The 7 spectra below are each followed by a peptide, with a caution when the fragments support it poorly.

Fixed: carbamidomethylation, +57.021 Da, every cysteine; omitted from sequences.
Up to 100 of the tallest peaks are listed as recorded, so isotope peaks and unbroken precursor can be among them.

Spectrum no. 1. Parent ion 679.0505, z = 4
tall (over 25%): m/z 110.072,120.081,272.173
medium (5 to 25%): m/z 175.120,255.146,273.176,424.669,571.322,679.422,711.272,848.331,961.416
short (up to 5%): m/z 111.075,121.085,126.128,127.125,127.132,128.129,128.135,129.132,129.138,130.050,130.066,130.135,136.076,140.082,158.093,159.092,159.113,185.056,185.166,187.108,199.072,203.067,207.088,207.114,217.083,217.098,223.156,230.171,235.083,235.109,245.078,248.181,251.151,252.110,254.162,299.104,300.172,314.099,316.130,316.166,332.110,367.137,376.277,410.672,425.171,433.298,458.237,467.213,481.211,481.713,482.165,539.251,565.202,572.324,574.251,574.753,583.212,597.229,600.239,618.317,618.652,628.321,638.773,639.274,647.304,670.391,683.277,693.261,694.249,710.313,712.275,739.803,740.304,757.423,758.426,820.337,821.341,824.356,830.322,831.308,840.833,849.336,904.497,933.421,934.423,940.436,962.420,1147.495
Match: HNN[Deamidated]DTQHIWESDSN[Deamidated]EFSVIADPR (fairly confident)
Organism: Mus musculus
Ion assignments: 175.12 = y1+ | 272.17 = y2+ | 458.24 = y4+ | 571.32 = y5+ | 670.39 = y6+ | 757.42 = y7+ | 904.50 = y8+ | 252.11 = b2+ | 367.14 = b3+ | 482.17 = b4+ | 583.21 = b5+ | 711.27 = b6+ | 848.33 = b7+ | 424.67 = b7++ | 961.42 = b8+ | 481.21 = b8++ | 1147.50 = b9+ | 574.25 = b9++ | 638.77 = b10++ | 739.80 = b12++ | 840.83 = b14++ | 158.09 = y1-NH3+ | 254.16 = y2-H2O+ | 255.15 = y2-NH3+ | 235.08 = b2-NH3+ | 565.20 = b5-H2O+ | 693.26 = b6-H2O+ | 694.25 = b6-NH3+ | 830.32 = b7-H2O+ | 831.31 = b7-NH3+ | 683.28 = a6+ | 820.34 = a7+ | 933.42 = a8+ | 159.11 = internal SV-CO | 185.06 = internal SD-H2O | 187.11 = internal SV | 199.07 = internal DT-H2O | 203.07 = internal SD | 207.11 = internal FS-CO | 217.08 = internal DT | 217.10 = internal FS-H2O | 223.16 = internal HI-CO | 235.11 = internal FS | 245.08 = internal N[Deamidated]E | 251.15 = internal HI | 300.17 = internal IW | 314.10 = internal N[Deamidated]DT-H2O | 316.13 = internal WE | 332.11 = internal N[Deamidated]DT | 110.07 = H immonium | 120.08 = F immonium | 159.09 = W immonium | 111.08 = H immonium isotope | 121.09 = F immonium isotope | 273.18 = y2+ isotope | 425.17 = b7++ isotope | 481.71 = b8++ isotope | 572.32 = y5+ isotope | 574.75 = b9++ isotope | 639.27 = b10++ isotope | 712.28 = b6+ isotope | 740.30 = b12++ isotope | 758.43 = y7+ isotope | 821.34 = a7+ isotope | 849.34 = b7+ isotope | 934.42 = a8+ isotope | 962.42 = b8+ isotope

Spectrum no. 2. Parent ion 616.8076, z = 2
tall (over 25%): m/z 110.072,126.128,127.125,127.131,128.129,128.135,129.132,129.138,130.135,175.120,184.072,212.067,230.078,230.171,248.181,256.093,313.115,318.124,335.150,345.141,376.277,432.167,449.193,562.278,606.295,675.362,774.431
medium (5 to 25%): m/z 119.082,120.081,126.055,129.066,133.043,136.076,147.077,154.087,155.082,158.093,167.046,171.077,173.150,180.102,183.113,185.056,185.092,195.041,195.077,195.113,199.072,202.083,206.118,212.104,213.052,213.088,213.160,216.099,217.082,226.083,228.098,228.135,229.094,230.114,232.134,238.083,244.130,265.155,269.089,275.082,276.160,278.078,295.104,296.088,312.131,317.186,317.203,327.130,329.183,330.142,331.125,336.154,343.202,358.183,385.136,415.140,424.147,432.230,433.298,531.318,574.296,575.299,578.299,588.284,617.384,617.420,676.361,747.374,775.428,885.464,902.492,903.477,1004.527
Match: unknown

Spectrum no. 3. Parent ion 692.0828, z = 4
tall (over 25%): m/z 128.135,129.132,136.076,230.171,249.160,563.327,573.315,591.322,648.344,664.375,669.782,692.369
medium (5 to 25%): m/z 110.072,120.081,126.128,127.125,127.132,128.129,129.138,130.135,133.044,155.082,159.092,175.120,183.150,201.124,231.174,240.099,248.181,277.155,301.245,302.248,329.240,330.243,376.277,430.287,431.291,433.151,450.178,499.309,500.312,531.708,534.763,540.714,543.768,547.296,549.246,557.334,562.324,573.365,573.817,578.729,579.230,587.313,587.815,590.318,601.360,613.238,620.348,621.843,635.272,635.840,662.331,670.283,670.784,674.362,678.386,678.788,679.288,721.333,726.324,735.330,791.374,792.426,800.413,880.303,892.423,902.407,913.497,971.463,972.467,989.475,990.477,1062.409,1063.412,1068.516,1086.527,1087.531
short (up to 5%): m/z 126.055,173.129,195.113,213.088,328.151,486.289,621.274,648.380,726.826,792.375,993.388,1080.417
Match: unassigned

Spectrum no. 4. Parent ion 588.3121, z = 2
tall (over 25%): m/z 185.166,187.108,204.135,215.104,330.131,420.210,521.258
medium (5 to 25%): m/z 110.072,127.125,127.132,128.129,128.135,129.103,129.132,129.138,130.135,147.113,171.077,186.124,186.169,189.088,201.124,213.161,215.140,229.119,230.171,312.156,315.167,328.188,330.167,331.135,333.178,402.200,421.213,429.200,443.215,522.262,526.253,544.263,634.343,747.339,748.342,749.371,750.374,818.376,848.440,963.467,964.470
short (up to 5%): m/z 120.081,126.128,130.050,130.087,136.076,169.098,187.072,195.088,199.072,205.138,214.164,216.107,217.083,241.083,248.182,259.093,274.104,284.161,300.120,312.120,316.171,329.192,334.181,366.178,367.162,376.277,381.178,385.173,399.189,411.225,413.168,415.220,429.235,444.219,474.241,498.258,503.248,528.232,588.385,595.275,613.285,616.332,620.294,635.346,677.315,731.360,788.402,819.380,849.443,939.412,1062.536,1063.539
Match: LDVN[Deamidated]TLSDLGK (confident)
Ion assignments: 147.11 = y1+ | 204.14 = y2+ | 848.44 = y8+ | 1062.54 = y10+ | 229.12 = b2+ | 328.19 = b3+ | 443.22 = b4+ | 544.26 = b5+ | 129.10 = y1-H2O+ | 130.09 = y1-NH3+ | 186.12 = y2-H2O+ | 187.11 = y2-NH3+ | 415.22 = y4-NH3+ | 526.25 = b5-H2O+ | 201.12 = a2+ | 312.16 = internal N[Deamidated]TL-H2O | 330.13 = internal DVN[Deamidated] | 330.17 = internal N[Deamidated]TL | 429.24 = internal VN[Deamidated]TL | 205.14 = y2+ isotope | 329.19 = b3+ isotope | 331.14 = internal DVN[Deamidated] isotope | 444.22 = b4+ isotope | 849.44 = y8+ isotope | 1063.54 = y10+ isotope

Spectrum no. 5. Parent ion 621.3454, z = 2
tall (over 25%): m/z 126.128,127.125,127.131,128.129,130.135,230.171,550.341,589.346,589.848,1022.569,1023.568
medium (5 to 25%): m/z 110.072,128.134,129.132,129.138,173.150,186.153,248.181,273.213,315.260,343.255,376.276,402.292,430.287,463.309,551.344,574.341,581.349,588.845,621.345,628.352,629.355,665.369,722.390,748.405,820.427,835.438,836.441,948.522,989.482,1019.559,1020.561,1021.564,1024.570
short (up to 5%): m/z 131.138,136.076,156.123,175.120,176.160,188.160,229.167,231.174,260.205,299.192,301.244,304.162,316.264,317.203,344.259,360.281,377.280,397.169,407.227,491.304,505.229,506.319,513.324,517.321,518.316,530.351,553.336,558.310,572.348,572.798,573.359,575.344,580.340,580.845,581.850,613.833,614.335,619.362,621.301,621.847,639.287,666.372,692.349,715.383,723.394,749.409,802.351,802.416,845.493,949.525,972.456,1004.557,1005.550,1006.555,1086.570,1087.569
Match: unknown

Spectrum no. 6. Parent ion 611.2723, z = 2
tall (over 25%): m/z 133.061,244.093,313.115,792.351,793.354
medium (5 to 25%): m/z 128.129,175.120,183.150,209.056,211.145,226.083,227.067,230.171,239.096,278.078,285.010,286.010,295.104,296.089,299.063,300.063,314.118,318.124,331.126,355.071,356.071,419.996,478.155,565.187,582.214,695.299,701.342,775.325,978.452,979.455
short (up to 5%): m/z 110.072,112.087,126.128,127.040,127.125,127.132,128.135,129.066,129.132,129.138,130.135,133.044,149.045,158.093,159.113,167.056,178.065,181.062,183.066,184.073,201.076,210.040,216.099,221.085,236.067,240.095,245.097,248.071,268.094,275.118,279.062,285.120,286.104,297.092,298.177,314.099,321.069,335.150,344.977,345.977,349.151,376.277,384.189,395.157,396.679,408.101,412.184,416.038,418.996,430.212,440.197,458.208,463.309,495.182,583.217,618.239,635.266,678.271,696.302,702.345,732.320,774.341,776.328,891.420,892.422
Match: N[Deamidated]QSVPLSCCR (leaning); alternatively NQ[Deamidated]SVPLSCCR (doubtful)
Organism: Mus musculus
Ion assignments (best match): 175.12 = y1+ | 335.15 = y2+ | 495.18 = y3+ | 582.21 = y4+ | 695.30 = y5+ | 792.35 = y6+ | 396.68 = y6++ | 891.42 = y7+ | 978.45 = y8+ | 244.09 = b2+ | 331.13 = b3+ | 158.09 = y1-NH3+ | 318.12 = y2-NH3+ | 478.16 = y3-NH3+ | 565.19 = y4-NH3+ | 678.27 = y5-NH3+ | 774.34 = y6-H2O+ | 775.33 = y6-NH3+ | 226.08 = b2-H2O+ | 227.07 = b2-NH3+ | 313.12 = b3-H2O+ | 314.10 = b3-NH3+ | 412.18 = b4-H2O+ | 216.10 = a2+ | 183.15 = internal PL-CO | 211.15 = internal PL | 248.07 = internal SC | 298.18 = internal PLS | 321.07 = internal CC | 408.10 = internal SCC | 458.21 = internal PLSC | 618.24 = internal PLSCC | 112.09 = R-NH3 immonium | 133.04 = C(cam) immonium | 245.10 = b2+ isotope | 314.12 = b3-H2O+ isotope | 583.22 = y4+ isotope | 696.30 = y5+ isotope | 776.33 = y6-NH3+ isotope | 793.35 = y6+ isotope | 892.42 = y7+ isotope | 979.46 = y8+ isotope

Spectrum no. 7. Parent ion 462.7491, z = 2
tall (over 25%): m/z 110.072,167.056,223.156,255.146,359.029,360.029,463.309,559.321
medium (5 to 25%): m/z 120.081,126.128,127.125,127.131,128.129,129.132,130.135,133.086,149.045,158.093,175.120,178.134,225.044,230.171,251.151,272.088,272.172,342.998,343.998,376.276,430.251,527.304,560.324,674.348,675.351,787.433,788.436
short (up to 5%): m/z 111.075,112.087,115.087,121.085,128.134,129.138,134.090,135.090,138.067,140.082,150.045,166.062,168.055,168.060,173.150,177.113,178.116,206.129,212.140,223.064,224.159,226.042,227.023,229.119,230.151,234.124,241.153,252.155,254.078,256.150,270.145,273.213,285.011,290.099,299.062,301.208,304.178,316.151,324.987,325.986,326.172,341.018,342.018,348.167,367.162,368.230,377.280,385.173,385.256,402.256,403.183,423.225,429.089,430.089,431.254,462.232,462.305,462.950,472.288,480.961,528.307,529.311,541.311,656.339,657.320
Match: HLN[Deamidated]SSLPR (confident)
Organism: Mus musculus
Ion assignments: 175.12 = y1+ | 272.17 = y2+ | 385.26 = y3+ | 472.29 = y4+ | 559.32 = y5+ | 674.35 = y6+ | 787.43 = y7+ | 251.15 = b2+ | 158.09 = y1-NH3+ | 255.15 = y2-NH3+ | 368.23 = y3-NH3+ | 541.31 = y5-H2O+ | 656.34 = y6-H2O+ | 657.32 = y6-NH3+ | 348.17 = b3-H2O+ | 223.16 = a2+ | 229.12 = internal LN[Deamidated] | 272.09 = internal N[Deamidated]SS-H2O | 290.10 = internal N[Deamidated]SS | 316.15 = internal LN[Deamidated]S | 403.18 = internal LN[Deamidated]SS | 110.07 = H immonium | 112.09 = R-NH3 immonium | 111.08 = H immonium isotope | 224.16 = a2+ isotope | 252.16 = b2+ isotope | 256.15 = y2-NH3+ isotope | 560.32 = y5+ isotope | 675.35 = y6+ isotope | 788.44 = y7+ isotope

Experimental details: Species of origin: Mus musculus.